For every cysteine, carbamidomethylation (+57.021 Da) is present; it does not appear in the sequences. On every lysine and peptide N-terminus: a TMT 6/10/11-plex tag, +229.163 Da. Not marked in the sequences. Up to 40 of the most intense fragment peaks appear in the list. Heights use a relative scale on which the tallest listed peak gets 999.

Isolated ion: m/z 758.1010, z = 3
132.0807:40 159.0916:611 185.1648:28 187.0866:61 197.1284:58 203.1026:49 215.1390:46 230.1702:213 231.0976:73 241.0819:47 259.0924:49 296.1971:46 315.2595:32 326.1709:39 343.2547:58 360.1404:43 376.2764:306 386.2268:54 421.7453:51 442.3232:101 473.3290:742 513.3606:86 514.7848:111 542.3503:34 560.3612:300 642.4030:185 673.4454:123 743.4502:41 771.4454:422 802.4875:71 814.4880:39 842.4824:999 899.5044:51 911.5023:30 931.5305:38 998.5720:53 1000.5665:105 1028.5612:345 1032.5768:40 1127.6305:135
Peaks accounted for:
imm. W	159.0916
LT-H2O internal	197.1284
TE-CO internal	203.1026
LT internal	215.1390
whole tag	230.1702
TE internal	231.0976
EE-H2O internal	241.0819
EE internal	259.0924
a1	315.2595
b1	343.2547
TEE internal	360.1404
y1	376.2764
b2	442.3232
y2	473.3290
b3	513.3606
y3-H2O	542.3503
y3	560.3612
b4	642.4030
y4	673.4454
a5	743.4502
b5	771.4454
y5	802.4875
a6	814.4880
b6	842.4824
y6	931.5305
a7	1000.5665
b7	1028.5612
y7	1032.5768
b8	1127.6305
Candidate: LVAEEAWVLTEELSPK
Conf.: 99%
Precursor mass error: +1.9 ppm
Matched intensity: 91%
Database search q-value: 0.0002
Residues whose order the peaks leave open: none

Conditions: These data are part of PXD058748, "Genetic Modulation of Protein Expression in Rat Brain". Sample organism: Rattus norvegicus. The sample: material: whole brain. enzyme=trypsin. Instrument: Orbitrap Fusion; fragmentation: HCD.